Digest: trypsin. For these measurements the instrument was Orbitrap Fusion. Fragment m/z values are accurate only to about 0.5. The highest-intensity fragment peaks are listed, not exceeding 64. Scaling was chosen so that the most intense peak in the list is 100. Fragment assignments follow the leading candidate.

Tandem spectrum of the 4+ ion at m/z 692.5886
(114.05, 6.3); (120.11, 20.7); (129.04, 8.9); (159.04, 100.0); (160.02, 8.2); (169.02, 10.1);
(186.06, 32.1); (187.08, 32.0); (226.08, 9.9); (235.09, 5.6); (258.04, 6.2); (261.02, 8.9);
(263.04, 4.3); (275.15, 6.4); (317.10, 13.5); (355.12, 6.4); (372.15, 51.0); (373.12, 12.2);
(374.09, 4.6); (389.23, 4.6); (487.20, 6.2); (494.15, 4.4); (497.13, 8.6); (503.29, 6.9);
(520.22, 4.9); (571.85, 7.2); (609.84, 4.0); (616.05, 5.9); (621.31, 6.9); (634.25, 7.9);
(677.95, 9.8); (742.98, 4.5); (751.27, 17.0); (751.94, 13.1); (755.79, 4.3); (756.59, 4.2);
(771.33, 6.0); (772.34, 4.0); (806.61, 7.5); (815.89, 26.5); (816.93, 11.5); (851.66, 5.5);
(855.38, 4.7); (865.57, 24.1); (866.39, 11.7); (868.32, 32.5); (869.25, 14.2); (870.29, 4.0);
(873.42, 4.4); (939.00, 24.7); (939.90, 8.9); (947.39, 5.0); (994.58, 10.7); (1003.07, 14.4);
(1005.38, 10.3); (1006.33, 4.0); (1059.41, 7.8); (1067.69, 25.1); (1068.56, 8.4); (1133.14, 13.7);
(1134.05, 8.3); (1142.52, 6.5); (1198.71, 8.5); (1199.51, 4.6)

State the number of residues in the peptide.
24 residues.

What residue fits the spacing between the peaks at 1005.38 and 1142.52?
The distance between the peaks is 137.14, which fits the residue mass of histidine (H), 137.06.

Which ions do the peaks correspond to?
159.04 a2, 372.15 y3 or b4, 868.32 y8, 815.89 y14++, 1067.69 y18++, 939.00 y16++, 865.57 y15++, 120.11 imm. F, 751.27 y13++, 1003.07 y17++, 869.25 y8 isotope, 1133.14 y19++, 1005.38 y9, 169.02 b2-H2O, 226.08 b3-H2O, 677.95 y12++, 129.04 y1-H2O, 1198.71 y20++ or b21++, 634.25 b6, 621.31 y11++, 1142.52 y10, 275.15 y2, 487.20 y4, 258.04 y2-NH3, 771.33 y7, 1006.33 y9 isotope

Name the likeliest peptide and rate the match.
SVGQMMEQFVEFIVHHPGLNDPQK (confidence 0.99)

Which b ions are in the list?
b6.

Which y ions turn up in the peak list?
y2, y4, y7, y8, y9, y10, y11, y12, y13, y14, y15, y16, y17, y18 and y19.

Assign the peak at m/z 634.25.
m/z 634.25 is due to b6, that is, the first 6 residues (SVGQMM), charge 1+.